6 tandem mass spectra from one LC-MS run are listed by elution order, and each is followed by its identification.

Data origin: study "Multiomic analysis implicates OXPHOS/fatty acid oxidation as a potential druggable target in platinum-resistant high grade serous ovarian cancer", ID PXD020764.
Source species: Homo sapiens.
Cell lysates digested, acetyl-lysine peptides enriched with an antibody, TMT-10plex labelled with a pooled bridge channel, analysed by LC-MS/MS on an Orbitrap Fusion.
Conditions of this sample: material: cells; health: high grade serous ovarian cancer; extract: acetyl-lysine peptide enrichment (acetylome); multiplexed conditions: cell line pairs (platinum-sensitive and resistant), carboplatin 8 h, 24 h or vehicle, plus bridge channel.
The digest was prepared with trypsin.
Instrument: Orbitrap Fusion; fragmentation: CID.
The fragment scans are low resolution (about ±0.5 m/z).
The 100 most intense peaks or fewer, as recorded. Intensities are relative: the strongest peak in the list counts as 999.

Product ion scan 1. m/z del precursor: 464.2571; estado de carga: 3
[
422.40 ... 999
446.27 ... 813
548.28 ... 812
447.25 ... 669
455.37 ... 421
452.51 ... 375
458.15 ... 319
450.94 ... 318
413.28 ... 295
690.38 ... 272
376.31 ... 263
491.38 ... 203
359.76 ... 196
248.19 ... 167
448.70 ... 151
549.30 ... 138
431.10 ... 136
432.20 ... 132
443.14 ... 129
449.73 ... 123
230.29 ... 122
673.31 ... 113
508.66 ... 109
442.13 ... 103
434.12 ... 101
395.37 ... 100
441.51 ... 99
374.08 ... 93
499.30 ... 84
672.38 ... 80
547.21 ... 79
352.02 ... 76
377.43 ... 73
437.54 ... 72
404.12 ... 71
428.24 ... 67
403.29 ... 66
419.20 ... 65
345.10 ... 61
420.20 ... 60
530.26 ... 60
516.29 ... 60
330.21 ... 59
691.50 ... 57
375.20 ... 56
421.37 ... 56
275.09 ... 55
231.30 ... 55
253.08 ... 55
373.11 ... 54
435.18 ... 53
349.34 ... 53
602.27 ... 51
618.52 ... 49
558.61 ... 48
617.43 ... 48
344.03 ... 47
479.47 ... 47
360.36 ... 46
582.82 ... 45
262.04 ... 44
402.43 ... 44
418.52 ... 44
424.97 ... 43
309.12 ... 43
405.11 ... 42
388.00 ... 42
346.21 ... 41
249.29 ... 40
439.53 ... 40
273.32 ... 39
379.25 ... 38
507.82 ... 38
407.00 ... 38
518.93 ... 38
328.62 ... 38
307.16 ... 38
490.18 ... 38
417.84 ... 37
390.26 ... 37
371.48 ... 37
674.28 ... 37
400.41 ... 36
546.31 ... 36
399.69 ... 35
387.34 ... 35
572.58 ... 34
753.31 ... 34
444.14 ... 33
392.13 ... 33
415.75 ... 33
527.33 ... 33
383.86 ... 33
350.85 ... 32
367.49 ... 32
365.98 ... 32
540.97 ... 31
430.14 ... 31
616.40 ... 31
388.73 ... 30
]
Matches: {"[TMT6plex]-AEGDAK[Acetyl]GDK[TMT6plex]": 0.95}
Mods: a TMT 6/10/11-plex tag on the N-terminus, acetylation on K6 and a TMT 6/10/11-plex tag on K9
Elemental formula: C53[13C]8H101N13[15N]2O21
Mass error: -0.8 ppm
From protein: Non-histone chromosomal protein HMG-17 (HMGN2, P05204)
Residues: 6-14
Species: Homo sapiens
Fragment assignments: 376.31 is y1 | 491.38 is y2 | 548.28 is y3 | 359.76 is y4²⁺ | 395.37 is y5²⁺ | 452.51 is y6²⁺ | 602.27 is b4 | 673.31 is b5 | 422.40 is b6²⁺ | 450.94 is b7²⁺ | 508.66 is b8²⁺ | 499.30 is b8-H2O²⁺ | 377.43 is y1 M+1 | 549.30 is y3 M+1 | 674.28 is b5 M+1

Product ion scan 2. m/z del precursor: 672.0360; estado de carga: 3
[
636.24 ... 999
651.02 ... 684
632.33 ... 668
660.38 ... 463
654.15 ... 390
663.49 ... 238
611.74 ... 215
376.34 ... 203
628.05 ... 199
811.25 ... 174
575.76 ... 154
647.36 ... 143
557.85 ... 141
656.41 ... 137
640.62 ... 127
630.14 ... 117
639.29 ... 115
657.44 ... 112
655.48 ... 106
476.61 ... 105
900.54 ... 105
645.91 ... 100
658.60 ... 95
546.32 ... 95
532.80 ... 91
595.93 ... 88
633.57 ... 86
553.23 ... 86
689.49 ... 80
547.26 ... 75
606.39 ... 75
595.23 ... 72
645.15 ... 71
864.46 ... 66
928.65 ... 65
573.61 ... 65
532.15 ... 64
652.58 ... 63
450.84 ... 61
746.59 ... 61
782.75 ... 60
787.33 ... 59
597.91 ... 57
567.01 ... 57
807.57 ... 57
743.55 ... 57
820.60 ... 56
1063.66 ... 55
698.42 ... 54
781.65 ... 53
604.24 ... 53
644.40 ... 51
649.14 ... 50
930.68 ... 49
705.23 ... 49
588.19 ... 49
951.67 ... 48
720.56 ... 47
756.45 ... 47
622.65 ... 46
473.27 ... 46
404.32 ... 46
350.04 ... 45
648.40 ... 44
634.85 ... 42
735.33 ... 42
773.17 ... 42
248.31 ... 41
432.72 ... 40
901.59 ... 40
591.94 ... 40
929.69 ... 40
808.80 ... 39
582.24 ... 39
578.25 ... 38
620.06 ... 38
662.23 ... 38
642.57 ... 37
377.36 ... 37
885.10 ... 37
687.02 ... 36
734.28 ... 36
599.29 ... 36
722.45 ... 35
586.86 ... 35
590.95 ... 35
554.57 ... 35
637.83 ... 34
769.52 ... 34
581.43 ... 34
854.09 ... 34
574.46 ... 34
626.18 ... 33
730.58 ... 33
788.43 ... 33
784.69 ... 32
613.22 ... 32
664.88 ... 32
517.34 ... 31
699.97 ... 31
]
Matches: {"[TMT6plex]-VSLEEIYSGC[Carbamidomethyl]TK[Acetyl]K[TMT6plex]": 0.90}
Mods: a TMT 6/10/11-plex tag on the N-terminus, carbamidomethylation on C10, acetylation on K12 and a TMT 6/10/11-plex tag on K13
Elemental formula: C83[13C]8H150N18[15N]2O28S
Mass error: +0.2 ppm
From protein: DnaJ homolog subfamily B member 1 (DNAJB1, P25685)
Residues: 170-182
Species: Homo sapiens
Fragment assignments: 376.34 is y1 | 546.32 is y2 | 647.36 is y3 | 807.57 is y4 | 864.46 is y5 | 951.67 is y6 | 476.61 is y6²⁺ | 557.85 is y7²⁺ | 900.54 is b6 | 1063.66 is b7 | 575.76 is b8²⁺ | 377.36 is y1 M+1 | 648.40 is y3 M+1 | 901.59 is b6 M+1

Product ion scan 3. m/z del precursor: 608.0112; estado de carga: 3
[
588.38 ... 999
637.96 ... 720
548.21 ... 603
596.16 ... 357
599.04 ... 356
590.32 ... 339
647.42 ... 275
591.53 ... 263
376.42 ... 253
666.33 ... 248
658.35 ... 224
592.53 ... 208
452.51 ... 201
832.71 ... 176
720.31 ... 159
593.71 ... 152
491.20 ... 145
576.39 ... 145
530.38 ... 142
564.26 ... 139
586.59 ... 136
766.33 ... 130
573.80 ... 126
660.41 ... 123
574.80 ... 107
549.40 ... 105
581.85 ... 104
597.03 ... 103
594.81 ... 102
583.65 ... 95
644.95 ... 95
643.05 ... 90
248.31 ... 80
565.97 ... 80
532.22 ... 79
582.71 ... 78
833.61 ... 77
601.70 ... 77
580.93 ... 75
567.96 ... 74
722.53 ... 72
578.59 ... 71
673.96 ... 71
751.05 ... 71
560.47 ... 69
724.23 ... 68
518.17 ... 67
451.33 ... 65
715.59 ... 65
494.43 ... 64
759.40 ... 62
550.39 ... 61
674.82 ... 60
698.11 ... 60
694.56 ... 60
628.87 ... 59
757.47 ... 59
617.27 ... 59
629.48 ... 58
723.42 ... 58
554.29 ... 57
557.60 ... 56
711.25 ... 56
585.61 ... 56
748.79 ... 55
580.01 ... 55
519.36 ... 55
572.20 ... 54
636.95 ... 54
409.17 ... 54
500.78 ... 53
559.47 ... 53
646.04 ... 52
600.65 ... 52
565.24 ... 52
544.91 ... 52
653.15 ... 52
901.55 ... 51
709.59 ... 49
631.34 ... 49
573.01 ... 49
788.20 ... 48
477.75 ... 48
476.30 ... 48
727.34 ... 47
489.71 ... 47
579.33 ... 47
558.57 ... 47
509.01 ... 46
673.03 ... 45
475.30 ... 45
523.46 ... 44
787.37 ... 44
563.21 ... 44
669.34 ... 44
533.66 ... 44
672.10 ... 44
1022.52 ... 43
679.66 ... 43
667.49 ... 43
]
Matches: {"[TMT6plex]-MPSLPSYK[Acetyl]VGDK[TMT6plex]": 0.99}
Mods: a TMT 6/10/11-plex tag on the N-terminus, acetylation on K8 and a TMT 6/10/11-plex tag on K12
Elemental formula: C77[13C]8H138N16[15N]2O23S
Mass error: +0.3 ppm
From protein: Transketolase (TKT, P29401)
Residues: 303-314
Species: Homo sapiens
Fragment assignments: 376.42 is y1 | 491.20 is y2 | 548.21 is y3 | 647.42 is y4 | 658.35 is b4 | 588.38 is b8²⁺ | 637.96 is b9²⁺ | 666.33 is b10²⁺ | 530.38 is y3-H2O | 573.80 is y8-H2O²⁺ | 549.40 is y3 M+1

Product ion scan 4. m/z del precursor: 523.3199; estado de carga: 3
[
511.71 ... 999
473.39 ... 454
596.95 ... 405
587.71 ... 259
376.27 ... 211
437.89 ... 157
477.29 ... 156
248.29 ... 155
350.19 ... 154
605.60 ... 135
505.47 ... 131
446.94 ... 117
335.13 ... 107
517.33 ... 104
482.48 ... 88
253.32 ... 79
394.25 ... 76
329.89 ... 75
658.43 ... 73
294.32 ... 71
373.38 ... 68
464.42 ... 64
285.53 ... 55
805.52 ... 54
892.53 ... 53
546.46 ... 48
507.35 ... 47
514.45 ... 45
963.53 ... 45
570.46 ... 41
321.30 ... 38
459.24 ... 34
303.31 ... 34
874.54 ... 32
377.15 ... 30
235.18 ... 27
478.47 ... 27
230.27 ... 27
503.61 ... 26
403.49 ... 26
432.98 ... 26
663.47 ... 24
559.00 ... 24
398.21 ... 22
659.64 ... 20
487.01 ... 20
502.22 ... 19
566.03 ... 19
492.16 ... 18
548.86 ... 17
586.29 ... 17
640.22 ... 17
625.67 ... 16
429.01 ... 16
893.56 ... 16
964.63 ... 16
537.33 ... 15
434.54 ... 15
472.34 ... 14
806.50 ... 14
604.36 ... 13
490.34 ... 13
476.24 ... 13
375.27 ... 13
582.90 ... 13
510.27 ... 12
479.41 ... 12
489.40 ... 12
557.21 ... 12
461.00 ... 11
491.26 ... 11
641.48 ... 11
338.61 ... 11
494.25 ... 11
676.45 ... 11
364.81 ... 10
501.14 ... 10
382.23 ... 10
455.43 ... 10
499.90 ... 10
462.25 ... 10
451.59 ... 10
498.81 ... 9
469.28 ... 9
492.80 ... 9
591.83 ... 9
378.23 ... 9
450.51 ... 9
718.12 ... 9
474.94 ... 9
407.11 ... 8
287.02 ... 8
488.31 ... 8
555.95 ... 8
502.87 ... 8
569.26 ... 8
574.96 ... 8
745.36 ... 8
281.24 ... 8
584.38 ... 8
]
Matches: {"[TMT6plex]-LTLTFSAQTK[TMT6plex]": 0.99}
Mods: a TMT 6/10/11-plex tag on the N-terminus and a TMT 6/10/11-plex tag on K10
Elemental formula: C66[13C]8H124N14[15N]2O20
Mass error: -0.5 ppm
From protein: Protein diaphanous homolog 1 (DIAPH1, O60610)
Residues: 815-824
Species: Homo sapiens
Fragment assignments: 376.27 is y1 | 477.29 is y2 | 303.31 is y3²⁺ | 805.52 is b5 | 892.53 is b6 | 963.53 is b7 | 482.48 is b7²⁺ | 546.46 is b8²⁺ | 596.95 is b9²⁺ | 459.24 is y2-H2O | 394.25 is b5-H2O²⁺ | 874.54 is b6-H2O | 437.89 is b6-H2O²⁺ | 473.39 is b7-H2O²⁺ | 587.71 is b9-H2O²⁺ | 446.94 is b6²⁺ or y6-H2O²⁺ | 517.33 is precursor-H2O³⁺ | 377.15 is y1 M+1 | 478.47 is y2 M+1 | 806.50 is b5 M+1 | 893.56 is b6 M+1 | 964.63 is b7 M+1

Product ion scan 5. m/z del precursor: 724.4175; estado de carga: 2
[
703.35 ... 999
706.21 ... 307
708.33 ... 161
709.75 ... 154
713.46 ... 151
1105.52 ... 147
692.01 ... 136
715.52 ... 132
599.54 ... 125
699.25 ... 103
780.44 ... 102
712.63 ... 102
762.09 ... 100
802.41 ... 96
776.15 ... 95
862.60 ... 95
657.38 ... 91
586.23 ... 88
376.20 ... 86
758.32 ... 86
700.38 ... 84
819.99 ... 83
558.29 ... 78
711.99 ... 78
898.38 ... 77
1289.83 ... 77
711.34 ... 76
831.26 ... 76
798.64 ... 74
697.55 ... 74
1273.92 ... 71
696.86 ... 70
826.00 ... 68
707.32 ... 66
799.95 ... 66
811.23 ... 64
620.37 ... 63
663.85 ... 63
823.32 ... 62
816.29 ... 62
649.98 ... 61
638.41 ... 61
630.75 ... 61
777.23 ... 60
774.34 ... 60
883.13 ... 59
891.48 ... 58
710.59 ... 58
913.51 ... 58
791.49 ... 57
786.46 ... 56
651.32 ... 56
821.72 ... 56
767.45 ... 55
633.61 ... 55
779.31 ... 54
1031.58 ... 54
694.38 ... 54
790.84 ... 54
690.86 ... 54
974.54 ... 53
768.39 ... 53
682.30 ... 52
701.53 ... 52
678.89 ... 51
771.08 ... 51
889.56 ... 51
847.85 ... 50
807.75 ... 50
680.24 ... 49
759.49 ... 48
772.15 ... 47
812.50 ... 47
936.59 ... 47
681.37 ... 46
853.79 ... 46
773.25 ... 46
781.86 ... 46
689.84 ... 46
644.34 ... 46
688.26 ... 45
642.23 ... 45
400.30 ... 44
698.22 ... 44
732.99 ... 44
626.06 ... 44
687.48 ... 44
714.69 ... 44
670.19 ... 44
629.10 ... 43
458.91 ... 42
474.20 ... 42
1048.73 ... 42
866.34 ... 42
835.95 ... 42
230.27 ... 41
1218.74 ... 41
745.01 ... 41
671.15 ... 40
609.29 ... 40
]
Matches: {"[TMT6plex]-IGWAFGLGLER": 0.90}
Mods: a TMT 6/10/11-plex tag on the N-terminus
Elemental formula: C66[13C]4H107N16[15N]O16
Mass error: +1.3 ppm
From protein: Phenylalanine--tRNA ligase, mitochondrial (FARS2, O95363)
Residues: 308-318
Species: Homo sapiens
Fragment assignments: 474.20 is y4 | 644.34 is y6 | 791.49 is y7 | 862.60 is y8 | 1105.52 is y10 | 400.30 is b2 | 586.23 is b3 | 657.38 is b4 | 974.54 is b7 | 774.34 is y7-NH3 | 786.46 is b5-H2O | 558.29 is a3 | 715.52 is precursor-H2O²⁺

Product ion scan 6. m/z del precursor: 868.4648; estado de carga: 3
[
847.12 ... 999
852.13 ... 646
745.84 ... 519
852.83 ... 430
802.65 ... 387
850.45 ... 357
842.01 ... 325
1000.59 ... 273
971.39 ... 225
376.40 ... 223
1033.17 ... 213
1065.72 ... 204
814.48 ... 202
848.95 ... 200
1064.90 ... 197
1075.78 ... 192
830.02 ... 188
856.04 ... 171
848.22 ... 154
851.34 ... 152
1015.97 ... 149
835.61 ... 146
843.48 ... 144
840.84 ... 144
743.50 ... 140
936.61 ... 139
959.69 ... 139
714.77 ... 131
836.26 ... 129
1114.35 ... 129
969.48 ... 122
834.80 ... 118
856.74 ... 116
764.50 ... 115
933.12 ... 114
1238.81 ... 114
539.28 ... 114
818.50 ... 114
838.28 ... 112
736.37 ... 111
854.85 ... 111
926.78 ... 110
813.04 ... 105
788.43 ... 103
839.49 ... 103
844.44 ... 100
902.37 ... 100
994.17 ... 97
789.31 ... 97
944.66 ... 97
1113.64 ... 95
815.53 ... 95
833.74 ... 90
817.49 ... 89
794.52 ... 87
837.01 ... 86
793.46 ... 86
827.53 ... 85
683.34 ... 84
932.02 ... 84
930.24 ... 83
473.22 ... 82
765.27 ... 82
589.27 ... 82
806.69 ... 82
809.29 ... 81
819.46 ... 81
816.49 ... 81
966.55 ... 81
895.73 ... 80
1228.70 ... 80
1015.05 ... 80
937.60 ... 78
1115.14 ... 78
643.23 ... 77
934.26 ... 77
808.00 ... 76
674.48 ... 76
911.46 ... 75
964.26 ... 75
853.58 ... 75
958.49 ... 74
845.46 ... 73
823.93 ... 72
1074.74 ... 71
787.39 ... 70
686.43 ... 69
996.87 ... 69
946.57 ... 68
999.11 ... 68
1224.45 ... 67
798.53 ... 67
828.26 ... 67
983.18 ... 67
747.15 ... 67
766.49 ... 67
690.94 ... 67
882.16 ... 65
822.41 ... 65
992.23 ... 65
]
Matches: {"[TMT6plex]-FVIFPIEYHDIWQM[Oxidation]YK[TMT6plex]": 0.99}
Mods: a TMT 6/10/11-plex tag on the N-terminus, oxidation on M14 and a TMT 6/10/11-plex tag on K16
Elemental formula: C122[13C]8H185N23[15N]2O29S
Mass error: +1.0 ppm
From protein: Ribonucleoside-diphosphate reductase subunit M2 (RRM2, P31350)
Residues: 80-95
Species: Homo sapiens
Fragment assignments: 376.40 is y1 | 539.28 is y2 | 686.43 is y3 | 814.48 is y4 | 1000.59 is y5 | 1113.64 is y6 | 1228.70 is y7 | 683.34 is y8²⁺ | 1064.90 is y14²⁺ | 1114.35 is y15²⁺ | 833.74 is b5 | 946.57 is b6 | 1075.78 is b7 | 1238.81 is b8 | 745.84 is b10²⁺ | 802.65 is b11²⁺ | 895.73 is b12²⁺ | 959.69 is b13²⁺ | 1033.17 is b14²⁺ | 815.53 is y4 M+1